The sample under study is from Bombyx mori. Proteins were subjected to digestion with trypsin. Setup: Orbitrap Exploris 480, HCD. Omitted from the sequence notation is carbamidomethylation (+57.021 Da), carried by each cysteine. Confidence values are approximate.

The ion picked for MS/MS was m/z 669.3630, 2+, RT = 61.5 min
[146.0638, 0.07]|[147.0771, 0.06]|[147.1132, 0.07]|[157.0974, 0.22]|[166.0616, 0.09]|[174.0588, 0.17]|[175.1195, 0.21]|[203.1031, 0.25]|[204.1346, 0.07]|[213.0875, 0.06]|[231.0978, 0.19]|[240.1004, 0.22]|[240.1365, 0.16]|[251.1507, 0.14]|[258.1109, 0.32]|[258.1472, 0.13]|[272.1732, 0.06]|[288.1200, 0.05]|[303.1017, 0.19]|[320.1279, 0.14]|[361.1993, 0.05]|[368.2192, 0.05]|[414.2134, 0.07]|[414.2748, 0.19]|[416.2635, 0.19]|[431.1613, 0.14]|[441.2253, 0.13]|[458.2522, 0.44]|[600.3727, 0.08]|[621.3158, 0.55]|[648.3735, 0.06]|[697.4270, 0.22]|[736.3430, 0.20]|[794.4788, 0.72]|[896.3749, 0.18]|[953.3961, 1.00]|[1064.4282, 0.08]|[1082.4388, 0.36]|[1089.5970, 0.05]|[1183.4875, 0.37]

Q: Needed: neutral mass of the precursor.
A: From (m/z − 1.00728) × 2 we get 1336.711 Da.

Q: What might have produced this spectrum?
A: [Acetyl]-MEQIPPPKEVK
Reliability: 99%

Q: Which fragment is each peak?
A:
- 146.0638: a1
- 147.1132: y1
- 174.0588: b1
- 303.1017: b2
- 431.1613: b3
- 600.3727: y5
- 648.3735: int. PPPKEV
- 697.4270: y6
- 794.4788: y7
Probable co-eluting peptide: GVTEGCDYPWR/2 at m/z 670.29, with b2 157.0974, y1 175.1195, b3 258.1472, y2 361.1993, y3 458.2522, y4 621.3158, y5 736.3430, y6 896.3749, y7 953.3961, y8 1082.4388, y9 1183.4875